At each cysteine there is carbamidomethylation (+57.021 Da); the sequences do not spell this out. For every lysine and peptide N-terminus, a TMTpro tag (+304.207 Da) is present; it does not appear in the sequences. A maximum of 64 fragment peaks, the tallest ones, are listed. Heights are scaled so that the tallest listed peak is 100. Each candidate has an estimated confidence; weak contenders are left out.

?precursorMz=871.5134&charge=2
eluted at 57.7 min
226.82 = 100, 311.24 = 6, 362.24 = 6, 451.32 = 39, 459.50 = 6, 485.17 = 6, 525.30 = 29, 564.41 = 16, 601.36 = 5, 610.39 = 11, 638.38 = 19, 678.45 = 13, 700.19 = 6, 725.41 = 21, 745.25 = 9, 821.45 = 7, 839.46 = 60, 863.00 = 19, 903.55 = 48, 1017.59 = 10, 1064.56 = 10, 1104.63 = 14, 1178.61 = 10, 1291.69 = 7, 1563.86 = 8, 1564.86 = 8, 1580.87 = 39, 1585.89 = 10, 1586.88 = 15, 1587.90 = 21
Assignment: GYISNPQNLK [fairly confident, 90%]
Chemical formula: C66[13C]14H130N16[15N]4O22
Calculated mass: 1741.0020 Da
Matched intensity: 58%
Bond coverage: 8 of 9
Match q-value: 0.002
Species: Bdellovibrio bacteriovorus
Measured neutral mass: 1741.012 Da
Stretches of unproven order: P6-Q7
Fragment ions: y1 at 451.32, y2 at 564.41, y3 at 678.45, y5 at 903.55, y6 at 1017.59, y7 at 1104.63, b1 at 362.24, b2 at 525.30, b3 at 638.38, b4 at 725.41, b5 at 839.46, b7 at 1064.56, b8 at 1178.61, b9 at 1291.69, b5-18 at 821.45, a3 at 610.39, prec-17^2+ at 863.00

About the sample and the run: Cleaved with trypsin. Spectra from Orbitrap Fusion Lumos.